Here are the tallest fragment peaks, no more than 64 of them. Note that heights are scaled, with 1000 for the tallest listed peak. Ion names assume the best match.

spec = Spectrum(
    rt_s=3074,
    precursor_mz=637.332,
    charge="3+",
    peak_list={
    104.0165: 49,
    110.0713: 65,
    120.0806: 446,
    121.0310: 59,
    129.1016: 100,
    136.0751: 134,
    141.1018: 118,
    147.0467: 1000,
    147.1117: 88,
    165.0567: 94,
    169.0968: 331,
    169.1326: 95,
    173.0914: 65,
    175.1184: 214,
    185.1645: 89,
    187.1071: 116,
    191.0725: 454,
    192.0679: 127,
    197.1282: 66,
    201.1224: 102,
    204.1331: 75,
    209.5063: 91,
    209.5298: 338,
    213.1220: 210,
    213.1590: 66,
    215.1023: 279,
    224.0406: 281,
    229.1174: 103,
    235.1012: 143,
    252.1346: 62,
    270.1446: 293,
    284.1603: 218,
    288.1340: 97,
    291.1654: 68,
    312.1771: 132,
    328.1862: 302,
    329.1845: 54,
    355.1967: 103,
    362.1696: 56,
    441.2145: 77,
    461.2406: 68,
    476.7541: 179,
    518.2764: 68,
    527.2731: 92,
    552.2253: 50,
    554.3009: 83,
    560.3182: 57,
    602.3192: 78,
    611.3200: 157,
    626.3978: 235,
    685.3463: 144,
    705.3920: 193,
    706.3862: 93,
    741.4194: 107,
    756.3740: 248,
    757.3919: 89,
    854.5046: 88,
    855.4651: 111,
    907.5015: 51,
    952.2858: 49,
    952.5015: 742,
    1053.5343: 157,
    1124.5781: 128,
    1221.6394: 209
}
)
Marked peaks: 175.12 y1, 312.18 y2, 441.21 y3, 554.30 y4, 685.35 y5, 756.37 y6, 855.47 y7, 952.50 y8, 476.75 y8^2, 1053.53 y9, 527.27 y9^2, 1124.58 y10, 1221.64 y11, 611.32 y11^2, 215.10 b2, 328.19 b3, 518.28 y9-18^2, 602.32 y11-18^2, 187.11 a2, 252.13 internal-PAT-18, 270.14 internal-PAT, 362.17 internal-VDF, 110.07 Imm-H, 120.08 Imm-F
What it could be:
* VDIVDFPATPVAMIEHR (prob. 0.99)
Modifications: none
Elemental formula: C86H136N22O25S
Calculated monoisotopic mass: 1908.9768 Da
Matched intensity: 43%
Cleavages seen: 13 of 16
Precursor neutral mass: 1908.974 Da

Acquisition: The protease used was trypsin. Instrument for these spectra: Q Exactive HF.